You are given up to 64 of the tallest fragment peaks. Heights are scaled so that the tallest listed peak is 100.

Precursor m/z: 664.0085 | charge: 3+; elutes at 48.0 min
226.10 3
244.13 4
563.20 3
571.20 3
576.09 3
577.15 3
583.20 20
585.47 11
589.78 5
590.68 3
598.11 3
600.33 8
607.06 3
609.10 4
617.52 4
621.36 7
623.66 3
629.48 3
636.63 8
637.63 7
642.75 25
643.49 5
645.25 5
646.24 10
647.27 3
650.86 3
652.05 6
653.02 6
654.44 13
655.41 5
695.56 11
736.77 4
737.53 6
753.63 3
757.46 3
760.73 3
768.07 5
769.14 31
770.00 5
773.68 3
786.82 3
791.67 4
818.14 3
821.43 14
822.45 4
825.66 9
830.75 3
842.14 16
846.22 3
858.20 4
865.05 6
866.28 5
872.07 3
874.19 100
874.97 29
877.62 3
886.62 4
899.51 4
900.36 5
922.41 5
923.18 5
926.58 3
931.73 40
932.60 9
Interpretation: KDPIFGVQFHPESIM(ox)TK
Confidence: 99%
Also possible: n/a
Matched intensity: 46% | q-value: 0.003 | Neutral mass: 1989.004 Da
Annotated peaks: y15++ = 874.19; y16++ = 931.73; y13++ = 769.14; y15+++ or b5-H2O+ = 583.20; y7+ = 821.43; y12++ = 695.56; b10++ = 585.47; y14++ = 825.66; b2+ = 244.13; y7+ 13C = 822.45; b2-H2O+ = 226.10; b7+ = 757.46

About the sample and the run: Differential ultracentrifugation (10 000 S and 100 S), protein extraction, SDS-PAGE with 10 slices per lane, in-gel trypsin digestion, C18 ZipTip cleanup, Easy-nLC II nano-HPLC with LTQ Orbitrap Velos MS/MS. The sample: run type: fraction series; organism: Methanosaeta and Candidatus Velamenicoccus archaeovorus (enrichment culture); material: cells; medium: methanogenic medium with limonene as carbon source; extract: 10 000 S pellet (10kS cells); fraction: gel slice 10. Digest: trypsin. The peptide ions were fragmented by CID; the mass spectrometer was LTQ Orbitrap Velos. Fragments were measured at unit resolution, so match them within 0.5 m/z.